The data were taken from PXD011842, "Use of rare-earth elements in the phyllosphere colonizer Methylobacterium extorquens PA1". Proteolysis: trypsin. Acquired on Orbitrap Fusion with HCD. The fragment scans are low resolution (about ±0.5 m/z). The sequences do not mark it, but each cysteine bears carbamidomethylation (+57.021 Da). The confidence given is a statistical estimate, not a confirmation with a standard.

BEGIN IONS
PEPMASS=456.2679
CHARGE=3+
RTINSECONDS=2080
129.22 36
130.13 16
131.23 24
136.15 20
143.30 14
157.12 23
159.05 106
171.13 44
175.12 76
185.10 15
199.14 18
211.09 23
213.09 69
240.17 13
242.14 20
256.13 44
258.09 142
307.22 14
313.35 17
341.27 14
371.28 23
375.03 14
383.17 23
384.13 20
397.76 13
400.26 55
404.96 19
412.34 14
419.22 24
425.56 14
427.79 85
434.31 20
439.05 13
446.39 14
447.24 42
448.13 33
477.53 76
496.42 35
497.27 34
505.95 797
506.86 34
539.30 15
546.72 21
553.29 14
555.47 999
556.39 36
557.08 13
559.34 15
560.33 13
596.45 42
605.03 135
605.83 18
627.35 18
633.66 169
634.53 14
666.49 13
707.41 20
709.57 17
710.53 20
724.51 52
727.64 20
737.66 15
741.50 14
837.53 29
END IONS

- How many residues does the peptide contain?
  Residues: 14.

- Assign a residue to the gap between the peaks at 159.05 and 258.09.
  Spacing 99.04 -> valine (V), residue mass 99.07.

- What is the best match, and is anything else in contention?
  #1 TGVVGVLQGRPGAR (prob. 99%)

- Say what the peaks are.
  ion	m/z
y1	175.12
y4	400.26
y7++	371.28
y8++	427.79
y9++	477.53
y10++	505.95
y11++	555.47
y12++	605.03
y13++	633.66
b2	159.05
b3	258.09
y1-H2O	157.12
y4-NH3	383.17

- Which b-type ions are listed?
  b2 and b3.

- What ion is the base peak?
  The peak at m/z 555.47 comes from y11++, that is, the last 11 residues (VGVLQGRPGAR), charge 2+.